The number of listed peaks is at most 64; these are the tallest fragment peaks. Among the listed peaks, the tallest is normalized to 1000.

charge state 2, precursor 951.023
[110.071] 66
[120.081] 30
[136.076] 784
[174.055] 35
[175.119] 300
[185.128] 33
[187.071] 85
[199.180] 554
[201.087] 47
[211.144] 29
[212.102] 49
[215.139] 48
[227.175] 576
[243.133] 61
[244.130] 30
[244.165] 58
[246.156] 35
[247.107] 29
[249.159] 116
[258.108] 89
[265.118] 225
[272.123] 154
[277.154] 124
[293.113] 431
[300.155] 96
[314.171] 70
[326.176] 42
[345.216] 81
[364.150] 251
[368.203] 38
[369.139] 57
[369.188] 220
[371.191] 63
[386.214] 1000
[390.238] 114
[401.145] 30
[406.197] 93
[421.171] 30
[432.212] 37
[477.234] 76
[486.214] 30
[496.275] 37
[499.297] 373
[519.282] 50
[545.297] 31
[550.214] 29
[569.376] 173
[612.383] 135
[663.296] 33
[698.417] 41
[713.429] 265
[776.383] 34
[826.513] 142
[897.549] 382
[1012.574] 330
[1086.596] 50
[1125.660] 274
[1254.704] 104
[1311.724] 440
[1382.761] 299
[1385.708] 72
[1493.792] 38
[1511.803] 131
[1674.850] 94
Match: LLYEAGELDALTLLPNR, probability 99%
Mods: none | Chemical formula: C86H141N21O27 | Calculated mass: 1900.0306 Da | Intensity explained: 86% | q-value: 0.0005
Peak labels: immonium Y 136.08; y1 175.12; int(AL) 185.13; int(GE) 187.07; a2 199.18; int(EA) 201.09; int(LP) 211.14; int(PN) 212.10; int(LT) 215.14; b2 227.18; int(EL) 243.13; int(LY-28) 249.16; int(EAG) 258.11; int(YE-28) 265.12; int(LY) 277.15; int(YE) 293.11; int(GEL) 300.16; int(YEA) 364.15; y3-18 368.20; y3-17 369.19; int(AGEL) 371.19; y3 386.21; b3 390.24; int(LYE) 406.20; int(YEAG) 421.17; int(LYEA) 477.23; y4 499.30; b4 519.28; y5 612.38; y6 713.43; b7 776.38; y7 826.51; y8 897.55; y9 1012.57; y10 1125.66; y11 1254.70; y12 1311.72; y13 1382.76; y14-18 1493.79; y14 1511.80

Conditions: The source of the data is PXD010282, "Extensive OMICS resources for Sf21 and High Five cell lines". The study's record names Spodoptera frugiperda and Trichoplusia ni. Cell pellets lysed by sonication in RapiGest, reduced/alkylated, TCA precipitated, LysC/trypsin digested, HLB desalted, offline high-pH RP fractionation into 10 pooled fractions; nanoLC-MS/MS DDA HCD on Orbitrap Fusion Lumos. enzyme=trypsin. Fragment m/z values are singly charged equivalents where a charge could be assigned, and as recorded otherwise.